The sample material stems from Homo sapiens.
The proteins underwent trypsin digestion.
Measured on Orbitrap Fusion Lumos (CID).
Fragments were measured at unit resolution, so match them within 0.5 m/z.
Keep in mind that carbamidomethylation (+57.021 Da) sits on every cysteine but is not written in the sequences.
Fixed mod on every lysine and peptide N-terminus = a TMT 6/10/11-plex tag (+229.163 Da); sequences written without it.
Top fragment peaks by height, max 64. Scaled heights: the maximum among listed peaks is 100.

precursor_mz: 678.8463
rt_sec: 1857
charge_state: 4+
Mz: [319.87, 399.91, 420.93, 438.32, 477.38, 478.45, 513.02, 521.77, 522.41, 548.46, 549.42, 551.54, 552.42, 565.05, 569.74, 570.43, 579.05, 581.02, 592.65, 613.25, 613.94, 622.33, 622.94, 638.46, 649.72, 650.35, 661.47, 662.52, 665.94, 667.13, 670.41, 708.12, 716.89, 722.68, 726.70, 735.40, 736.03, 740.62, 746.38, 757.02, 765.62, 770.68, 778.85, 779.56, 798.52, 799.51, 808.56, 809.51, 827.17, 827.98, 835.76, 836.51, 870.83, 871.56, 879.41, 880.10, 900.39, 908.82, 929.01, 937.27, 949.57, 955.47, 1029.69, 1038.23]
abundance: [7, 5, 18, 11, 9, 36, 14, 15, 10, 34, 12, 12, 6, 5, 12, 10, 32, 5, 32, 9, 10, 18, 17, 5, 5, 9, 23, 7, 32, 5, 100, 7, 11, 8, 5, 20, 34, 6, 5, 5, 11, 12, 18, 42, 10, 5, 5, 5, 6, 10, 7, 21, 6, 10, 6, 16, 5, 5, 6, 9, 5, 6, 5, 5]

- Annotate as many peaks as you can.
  {"y2": 477.38, "y3": 548.46, "y4": 661.47, "y5": 798.52, "y5^2": 399.91, "y9^2": 592.65, "y12^2": 735.40, "y13^2": 778.85, "y16^2": 937.27, "y18^2": 1038.23, "b2": 438.32, "b3": 551.54, "b4": 638.46, "b4^2": 319.87, "b6^2": 420.93, "b7": 955.47, "b7^2": 478.45, "b8^2": 521.77, "b9^2": 579.05, "b10^2": 622.33, "b12^2": 708.12, "b13^2": 765.62, "b19^3": 722.68, "b11-18^2": 670.41, "y3 M+1": 549.42, "b3 M+1": 552.42, "y4 M+1": 662.52, "y5 M+1": 799.51}

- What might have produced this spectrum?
  AHLSSDDSNSNGDSAQVHIATK
Estimated probability: 0.99